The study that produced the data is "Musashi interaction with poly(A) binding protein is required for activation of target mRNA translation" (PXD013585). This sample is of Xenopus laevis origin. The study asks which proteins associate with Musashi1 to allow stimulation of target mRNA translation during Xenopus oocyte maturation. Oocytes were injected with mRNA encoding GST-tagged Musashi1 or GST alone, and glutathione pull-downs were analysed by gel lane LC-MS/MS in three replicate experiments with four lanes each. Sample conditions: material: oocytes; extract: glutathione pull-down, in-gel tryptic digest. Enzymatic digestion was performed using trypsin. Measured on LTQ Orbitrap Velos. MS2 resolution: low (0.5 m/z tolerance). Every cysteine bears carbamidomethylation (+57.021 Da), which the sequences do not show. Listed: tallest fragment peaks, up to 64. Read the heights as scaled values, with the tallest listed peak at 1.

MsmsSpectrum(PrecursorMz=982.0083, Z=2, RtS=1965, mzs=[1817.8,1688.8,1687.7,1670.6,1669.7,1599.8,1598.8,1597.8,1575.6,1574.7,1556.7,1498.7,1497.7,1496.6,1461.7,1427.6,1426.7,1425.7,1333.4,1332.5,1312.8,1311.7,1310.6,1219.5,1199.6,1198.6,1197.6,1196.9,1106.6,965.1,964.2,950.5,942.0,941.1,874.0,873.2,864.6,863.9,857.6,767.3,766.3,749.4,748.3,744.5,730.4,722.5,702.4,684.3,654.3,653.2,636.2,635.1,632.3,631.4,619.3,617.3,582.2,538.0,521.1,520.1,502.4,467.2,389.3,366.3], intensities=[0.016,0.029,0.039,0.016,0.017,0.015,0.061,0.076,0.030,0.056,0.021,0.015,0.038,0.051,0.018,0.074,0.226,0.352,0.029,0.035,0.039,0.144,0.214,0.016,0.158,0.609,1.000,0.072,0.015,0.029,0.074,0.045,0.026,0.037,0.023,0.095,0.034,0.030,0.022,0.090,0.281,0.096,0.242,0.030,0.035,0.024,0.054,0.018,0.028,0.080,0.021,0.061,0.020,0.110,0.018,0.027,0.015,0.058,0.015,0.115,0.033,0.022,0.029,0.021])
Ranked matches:
  AFM(ox)TADLPNELIELLEK (65%)
  SFMTADLPNELIELLEK (25%)
More than one sequence is compatible with the scan.
Precursor neutral mass: 1962.002 Da
Peak identities, assuming the first:
1197.6 y10
1198.6 y10 isotope
1425.7 y12
766.3 b7
748.3 b7-18
1426.7 y12 isotope
1310.6 y11
1311.7 y11 isotope
520.1 b5-18
631.4 y5
749.4 b7-18 isotope
873.2 y15^2
767.3 b7 isotope
653.2 b6
1597.8 y14
1598.8 y14 isotope
635.1 b6-18
538.0 b5
1574.7 b14
1496.6 y13
1687.7 b15
1497.7 y13 isotope
1332.5 b12
502.4 y4
744.5 y6
1575.6 b14 isotope
1333.4 b12 isotope
1688.8 b15 isotope
389.3 y3
654.3 b6 isotope
467.2 b4
857.6 y7
1556.7 b14-18
366.3 b3
636.2 b6-18 isotope
632.3 y5 isotope
1461.7 b13
1219.5 b11
521.1 b5-18 isotope